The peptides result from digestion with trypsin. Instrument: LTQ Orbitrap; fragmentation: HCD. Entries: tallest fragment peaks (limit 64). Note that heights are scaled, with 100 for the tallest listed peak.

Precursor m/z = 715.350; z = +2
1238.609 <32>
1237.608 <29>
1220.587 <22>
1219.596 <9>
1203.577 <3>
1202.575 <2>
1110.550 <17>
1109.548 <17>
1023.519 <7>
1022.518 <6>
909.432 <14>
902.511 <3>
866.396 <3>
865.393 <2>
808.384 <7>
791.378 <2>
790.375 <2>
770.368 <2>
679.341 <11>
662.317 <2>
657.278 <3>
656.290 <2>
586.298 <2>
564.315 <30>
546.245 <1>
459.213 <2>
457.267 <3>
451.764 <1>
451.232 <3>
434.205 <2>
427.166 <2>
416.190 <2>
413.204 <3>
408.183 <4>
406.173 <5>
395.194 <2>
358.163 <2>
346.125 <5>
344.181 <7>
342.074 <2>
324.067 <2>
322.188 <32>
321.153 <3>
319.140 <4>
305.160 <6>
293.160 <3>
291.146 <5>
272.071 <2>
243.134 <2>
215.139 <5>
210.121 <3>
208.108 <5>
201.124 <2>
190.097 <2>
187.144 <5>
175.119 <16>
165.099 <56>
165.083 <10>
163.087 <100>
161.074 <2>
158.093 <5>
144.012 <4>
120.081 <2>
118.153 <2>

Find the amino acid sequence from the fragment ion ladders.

For the precursor at m/z 715.350 in charge state 2+, the neutral mass is 1428.685 Da.

y ions: C-terminus first, starting mass water plus a proton (19.018):
y1 175.119: +156.101 = R
y2 322.188: +147.069 = F
y3 451.232: +129.044 = E
y4 564.315: +113.083 = L/I
y5 679.341: +115.026 = D
y6 808.384: +129.043 = E
y7 909.432: +101.048 = T
y8 1022.518: +113.086 = L/I
y9 1109.548: +87.030 = S
y10 1237.608: +128.060 = Q
What remains between the final y ion and the whole peptide (MH+)? 192.08 = C(+57.02) with the terminal +32.06

Starting from a proton (1.007), the b series reads from the N-terminus:
b(n) 321.153: +320.146 = a gap, left open
b(n) 408.183: +87.030 = S

Sequence matched: (me2+4)-C(cam)QSLTEDLEFR (theoretical mass 1428.686 Da). The ladders do not distinguish L from I.

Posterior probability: 90%
Peak identities:
- 120.081: immonium F
- 158.093: y1-NH3
- 165.099: a1
- 175.119: y1
- 187.144: int LT-CO
- 201.124: int SL
- 215.139: int LT
- 243.134: int LE
- 293.160: a2
- 305.160: y2-NH3
- 321.153: b2
- 322.188: y2
- 344.181: int LTE
- 346.125: int TED
- 358.163: int EDL
- 408.183: b3
- 434.205: y3-NH3
- 451.232: y3
- 564.315: y4
- 662.317: y5-NH3
- 679.341: y5
- 790.375: y6-H2O
- 808.384: y6
- 909.432: y7
- 1022.518: y8
- 1023.519: y8 isotope
- 1109.548: y9
- 1110.550: y9 isotope
- 1219.596: y10-H2O
- 1220.587: y10-NH3
- 1237.608: y10
- 1238.609: y10 isotope